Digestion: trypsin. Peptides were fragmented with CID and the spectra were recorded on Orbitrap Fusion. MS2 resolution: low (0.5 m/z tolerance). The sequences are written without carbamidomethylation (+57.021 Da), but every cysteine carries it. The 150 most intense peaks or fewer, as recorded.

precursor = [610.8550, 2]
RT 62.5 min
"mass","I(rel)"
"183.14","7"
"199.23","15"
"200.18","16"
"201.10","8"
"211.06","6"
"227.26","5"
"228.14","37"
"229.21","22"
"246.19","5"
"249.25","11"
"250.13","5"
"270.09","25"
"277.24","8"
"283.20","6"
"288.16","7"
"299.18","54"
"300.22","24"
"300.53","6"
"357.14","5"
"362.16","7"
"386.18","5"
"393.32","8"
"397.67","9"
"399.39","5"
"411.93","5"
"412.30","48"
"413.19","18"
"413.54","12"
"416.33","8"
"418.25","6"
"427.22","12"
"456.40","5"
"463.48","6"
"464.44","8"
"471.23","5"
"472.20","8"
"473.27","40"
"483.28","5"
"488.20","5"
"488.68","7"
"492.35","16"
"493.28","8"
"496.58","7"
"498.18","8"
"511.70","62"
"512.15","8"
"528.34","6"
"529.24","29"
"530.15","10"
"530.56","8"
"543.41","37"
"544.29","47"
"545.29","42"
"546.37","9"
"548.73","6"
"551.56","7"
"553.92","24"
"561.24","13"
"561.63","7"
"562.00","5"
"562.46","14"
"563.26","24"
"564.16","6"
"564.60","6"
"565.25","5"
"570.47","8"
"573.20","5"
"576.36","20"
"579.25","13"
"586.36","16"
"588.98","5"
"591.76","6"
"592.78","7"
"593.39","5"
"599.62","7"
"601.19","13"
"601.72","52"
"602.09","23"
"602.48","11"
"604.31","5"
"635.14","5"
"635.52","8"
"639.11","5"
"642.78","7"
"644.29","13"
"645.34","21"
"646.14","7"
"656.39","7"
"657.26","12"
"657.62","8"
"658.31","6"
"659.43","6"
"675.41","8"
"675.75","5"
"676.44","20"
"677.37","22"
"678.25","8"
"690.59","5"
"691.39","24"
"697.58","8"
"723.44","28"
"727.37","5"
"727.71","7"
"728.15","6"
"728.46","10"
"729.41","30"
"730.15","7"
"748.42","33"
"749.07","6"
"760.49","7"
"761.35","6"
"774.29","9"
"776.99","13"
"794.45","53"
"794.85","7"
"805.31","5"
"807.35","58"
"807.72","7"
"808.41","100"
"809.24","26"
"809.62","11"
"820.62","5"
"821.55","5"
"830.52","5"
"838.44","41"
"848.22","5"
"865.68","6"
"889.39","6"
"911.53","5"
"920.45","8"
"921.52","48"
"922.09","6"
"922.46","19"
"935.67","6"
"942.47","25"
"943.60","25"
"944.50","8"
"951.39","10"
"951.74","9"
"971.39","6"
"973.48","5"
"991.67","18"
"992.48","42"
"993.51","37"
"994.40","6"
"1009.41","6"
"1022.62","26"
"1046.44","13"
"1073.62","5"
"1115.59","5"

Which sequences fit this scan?
VVALDHIGQIR (prob. 99%)

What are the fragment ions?
- 288.16: y2
- 416.33: y3
- 473.27: y4
- 586.36: y5
- 723.44: y6
- 838.44: y7
- 951.39: y8
- 1022.62: y9
- 511.70: y9^2+
- 199.23: b2
- 270.09: b3
- 498.18: b5
- 748.42: b7
- 601.72: precursor-H2O^2+